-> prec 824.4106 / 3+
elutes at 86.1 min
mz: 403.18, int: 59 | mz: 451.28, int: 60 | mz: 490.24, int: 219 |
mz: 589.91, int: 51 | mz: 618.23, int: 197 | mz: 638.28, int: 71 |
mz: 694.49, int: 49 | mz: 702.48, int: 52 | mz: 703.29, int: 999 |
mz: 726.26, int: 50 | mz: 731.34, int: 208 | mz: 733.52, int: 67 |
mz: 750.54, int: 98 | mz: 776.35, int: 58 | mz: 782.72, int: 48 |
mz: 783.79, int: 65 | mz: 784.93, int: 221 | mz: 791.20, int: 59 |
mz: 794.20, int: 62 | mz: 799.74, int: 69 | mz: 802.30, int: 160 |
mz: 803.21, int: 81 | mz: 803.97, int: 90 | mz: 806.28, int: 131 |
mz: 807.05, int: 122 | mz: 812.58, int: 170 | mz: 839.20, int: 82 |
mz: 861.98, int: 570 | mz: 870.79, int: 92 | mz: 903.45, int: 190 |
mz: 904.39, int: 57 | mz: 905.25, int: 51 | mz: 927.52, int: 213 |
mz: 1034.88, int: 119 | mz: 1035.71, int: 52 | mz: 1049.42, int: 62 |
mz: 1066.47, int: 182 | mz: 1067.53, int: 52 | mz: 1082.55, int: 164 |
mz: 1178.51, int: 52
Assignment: (+304.21)-EGQNANMENLYTALQSIDR
Conf.: very high, 99%
Modified residues: a TMTpro tag on the N-terminus
Elemental formula: C97[13C]7H168N28[15N]2O37S
Monoisotopic mass: 2470.2083 Da
Precursor error: +0.7 ppm
Matched intensity: 72%
Bond coverage: 9 of 18
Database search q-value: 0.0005
From protein: Ankyrin-1 (ANK1, P16157)
Measured neutral mass: 2470.210 Da
Marked peaks:
403.18 y3+
490.24 y4+
618.23 y5+
731.34 y6+
802.30 y7+
903.45 y8+
1066.47 y9+
1049.42 b7+
1178.51 b8+
703.29 b10++
784.93 b11++
870.79 b13++
927.52 b14++
1034.88 b16++
694.49 b10-H2O++
861.98 b13-H2O++
1082.55 b17-H2O++
803.21 y7+ isotope
904.39 y8+ isotope
1067.53 y9+ isotope

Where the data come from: Sampled organism(s): Homo sapiens. Protein digestion was performed with trypsin. Acquired on Orbitrap Fusion Lumos with CID. Fragment tolerance: 0.5 m/z.